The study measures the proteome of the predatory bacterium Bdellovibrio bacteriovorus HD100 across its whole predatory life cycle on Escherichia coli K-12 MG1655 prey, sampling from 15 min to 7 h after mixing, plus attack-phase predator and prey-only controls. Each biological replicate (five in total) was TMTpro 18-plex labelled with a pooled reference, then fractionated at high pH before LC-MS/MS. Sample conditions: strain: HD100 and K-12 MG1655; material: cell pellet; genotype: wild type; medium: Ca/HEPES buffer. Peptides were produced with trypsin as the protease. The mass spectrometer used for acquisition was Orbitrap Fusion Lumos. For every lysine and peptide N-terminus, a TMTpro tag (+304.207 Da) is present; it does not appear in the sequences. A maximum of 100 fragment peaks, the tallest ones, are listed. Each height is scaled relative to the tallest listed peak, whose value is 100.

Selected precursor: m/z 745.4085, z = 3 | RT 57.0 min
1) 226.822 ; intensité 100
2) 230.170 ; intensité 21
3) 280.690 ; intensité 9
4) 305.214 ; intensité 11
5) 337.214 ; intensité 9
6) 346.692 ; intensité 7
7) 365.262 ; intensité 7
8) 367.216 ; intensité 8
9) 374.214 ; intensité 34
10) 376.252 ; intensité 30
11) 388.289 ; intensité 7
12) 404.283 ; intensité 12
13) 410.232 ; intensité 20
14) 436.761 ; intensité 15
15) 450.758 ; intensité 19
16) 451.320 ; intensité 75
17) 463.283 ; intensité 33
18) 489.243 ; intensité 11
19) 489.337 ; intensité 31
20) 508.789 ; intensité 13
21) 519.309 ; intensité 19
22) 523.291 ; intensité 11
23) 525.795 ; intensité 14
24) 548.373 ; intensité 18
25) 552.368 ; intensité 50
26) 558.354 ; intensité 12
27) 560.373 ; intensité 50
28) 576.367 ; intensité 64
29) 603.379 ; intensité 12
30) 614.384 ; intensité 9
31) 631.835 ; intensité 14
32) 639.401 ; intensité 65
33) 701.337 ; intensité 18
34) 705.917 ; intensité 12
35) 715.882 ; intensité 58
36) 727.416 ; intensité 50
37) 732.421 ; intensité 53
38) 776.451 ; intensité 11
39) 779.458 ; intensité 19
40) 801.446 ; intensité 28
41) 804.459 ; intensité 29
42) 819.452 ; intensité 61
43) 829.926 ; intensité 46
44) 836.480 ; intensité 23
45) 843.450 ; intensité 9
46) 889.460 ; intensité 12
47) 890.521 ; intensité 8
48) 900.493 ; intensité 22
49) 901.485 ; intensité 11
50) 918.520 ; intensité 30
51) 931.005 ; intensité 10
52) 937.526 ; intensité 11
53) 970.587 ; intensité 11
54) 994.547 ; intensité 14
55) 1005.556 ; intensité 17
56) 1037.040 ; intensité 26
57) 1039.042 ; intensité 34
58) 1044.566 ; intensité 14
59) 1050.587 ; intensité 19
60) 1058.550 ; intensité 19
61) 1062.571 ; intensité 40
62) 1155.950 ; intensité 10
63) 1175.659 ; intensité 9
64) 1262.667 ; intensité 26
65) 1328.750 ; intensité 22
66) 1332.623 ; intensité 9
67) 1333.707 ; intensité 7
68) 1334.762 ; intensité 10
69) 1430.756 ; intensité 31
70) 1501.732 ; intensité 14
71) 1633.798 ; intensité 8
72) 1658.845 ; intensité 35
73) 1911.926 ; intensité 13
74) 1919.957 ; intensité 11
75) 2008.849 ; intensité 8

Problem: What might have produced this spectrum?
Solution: ASIPMPAPDKEDAQR
Confidence: 99%

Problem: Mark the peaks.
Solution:
ion	m/z
tag ion	305.214
y3	374.214
b1	376.252
b2	463.283
y4	489.243
y6^2	525.795
a3	548.373
b3-H2O	558.354
b3	576.367
y8^2	631.835
y10^2	715.882
b5	804.459
y12^2	829.926
int(PDKED)	889.460
b12^2	931.005
y6	1050.587
y8	1262.667
y9	1333.707
y10	1430.756
y12	1658.845

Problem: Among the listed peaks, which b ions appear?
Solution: b1, b2, b3, b5 and b12.

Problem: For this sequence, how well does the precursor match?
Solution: Calculated m/z 745.4080 implies an error of +0.7 ppm.